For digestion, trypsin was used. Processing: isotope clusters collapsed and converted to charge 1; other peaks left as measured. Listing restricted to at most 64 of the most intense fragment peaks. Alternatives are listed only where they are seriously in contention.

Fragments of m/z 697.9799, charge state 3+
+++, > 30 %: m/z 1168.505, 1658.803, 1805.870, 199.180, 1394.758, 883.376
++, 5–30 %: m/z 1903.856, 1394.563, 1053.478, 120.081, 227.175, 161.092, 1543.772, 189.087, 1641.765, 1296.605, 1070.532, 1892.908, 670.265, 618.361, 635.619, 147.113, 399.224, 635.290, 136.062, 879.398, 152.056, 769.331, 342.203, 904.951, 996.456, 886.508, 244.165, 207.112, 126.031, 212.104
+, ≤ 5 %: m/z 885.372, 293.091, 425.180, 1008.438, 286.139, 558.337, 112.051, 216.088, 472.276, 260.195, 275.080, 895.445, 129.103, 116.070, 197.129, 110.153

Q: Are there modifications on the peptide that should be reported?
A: Yes. Present: phosphorylation on S5.

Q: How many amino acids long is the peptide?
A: The peptide has 17 residues.

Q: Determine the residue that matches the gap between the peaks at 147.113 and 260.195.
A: The distance between the peaks is 113.082, which fits the residue mass of leucine or isoleucine (L/I), 113.084.

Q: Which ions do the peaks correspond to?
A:
- 120.081: immonium F
- 129.103: y1-H2O
- 147.113: y1
- 161.092: a2
- 189.087: b2
- 260.195: y2
- 558.337: y9²⁺
- 618.361: y5
- 635.290: y15³⁺
- 635.619: y15³⁺ iso1
- 1543.772: y13-H3PO4
- 1641.765: y13
- 1658.803: y14-H3PO4
- 1805.870: y15-H3PO4
- 1892.908: y16-H3PO4
- 1903.856: y15

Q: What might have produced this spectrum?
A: TSFDS(ph)DDEVREIPNFIK
Certainty: 98%